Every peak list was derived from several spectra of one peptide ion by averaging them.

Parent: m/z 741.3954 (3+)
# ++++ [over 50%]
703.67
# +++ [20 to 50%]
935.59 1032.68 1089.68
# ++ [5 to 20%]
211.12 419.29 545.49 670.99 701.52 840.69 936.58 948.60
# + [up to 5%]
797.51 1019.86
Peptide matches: {"IPPAYSKTFQGPPHGIQVER": 0.90}
Modified residues: none | Theoretical neutral mass: 2221.1644 Da | Order not fixed by the main ion series: P3-S6, K7-Q10, P13-H14, G15-R20
Fragment matches:
703.67  y19+++
1089.68  y10
1032.68  y9
935.59  y8
701.52  y6
211.12  b2
545.49  y10++
936.58  y8 13C
840.69  b8-H2O or y15++
797.51  y14++

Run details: Organism: Zea mays. Peptide fragmentation: HCD. MS2 resolution: low (0.5 m/z tolerance).